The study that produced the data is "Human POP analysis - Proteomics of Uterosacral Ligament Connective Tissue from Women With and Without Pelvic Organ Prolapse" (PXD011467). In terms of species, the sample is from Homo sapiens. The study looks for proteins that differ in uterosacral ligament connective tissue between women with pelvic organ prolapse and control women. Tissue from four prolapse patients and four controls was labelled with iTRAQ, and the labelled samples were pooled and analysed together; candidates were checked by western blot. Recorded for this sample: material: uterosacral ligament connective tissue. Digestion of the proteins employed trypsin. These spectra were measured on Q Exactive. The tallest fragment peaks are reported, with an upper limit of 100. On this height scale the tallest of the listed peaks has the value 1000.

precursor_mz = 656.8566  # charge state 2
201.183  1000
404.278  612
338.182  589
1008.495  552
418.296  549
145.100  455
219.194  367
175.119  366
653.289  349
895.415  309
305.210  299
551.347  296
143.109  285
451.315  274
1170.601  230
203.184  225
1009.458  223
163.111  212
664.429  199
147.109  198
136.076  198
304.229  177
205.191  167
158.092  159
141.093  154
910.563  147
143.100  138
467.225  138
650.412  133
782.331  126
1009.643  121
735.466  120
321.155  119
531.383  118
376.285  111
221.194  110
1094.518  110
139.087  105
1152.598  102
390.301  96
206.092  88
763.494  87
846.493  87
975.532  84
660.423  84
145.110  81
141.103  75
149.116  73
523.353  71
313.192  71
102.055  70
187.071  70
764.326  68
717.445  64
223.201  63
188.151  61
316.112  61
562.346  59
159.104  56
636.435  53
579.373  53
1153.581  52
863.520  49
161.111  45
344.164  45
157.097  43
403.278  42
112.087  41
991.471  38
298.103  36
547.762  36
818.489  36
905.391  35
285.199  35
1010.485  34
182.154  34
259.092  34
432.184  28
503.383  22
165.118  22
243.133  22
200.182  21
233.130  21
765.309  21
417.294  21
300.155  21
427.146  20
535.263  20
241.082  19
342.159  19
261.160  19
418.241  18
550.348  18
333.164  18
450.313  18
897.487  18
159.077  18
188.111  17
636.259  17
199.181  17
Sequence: (itraq8)-LLEGEEYR (0.99)
PTMs: an iTRAQ 8-plex tag on the N-terminus
Elemental formula: C51[13C]7H93N14[15N]O19
Calculated monoisotopic mass: 1311.6977 Da
Precursor mass error: +0.7 ppm
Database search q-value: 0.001
Residues whose order the peaks leave open: none
Assignments: 102.055 immonium E, 112.087 immonium R-NH3, 136.076 immonium Y, 158.092 y1-NH3, 175.119 y1, 298.103 EGE-H2O internal, 300.155 LEG internal, 305.210 cleaved tag, 316.112 EGE internal, 321.155 y2-NH3, 338.182 y2, 390.301 a1, 418.296 b1, 467.225 y3, 503.383 a2, 531.383 b2, 636.259 y5-NH3, 653.289 y5, 660.423 b3, 717.445 b4, 764.326 y6-H2O, 765.309 y6-NH3, 782.331 y6, 818.489 a5, 846.493 b5, 895.415 y7, 975.532 b6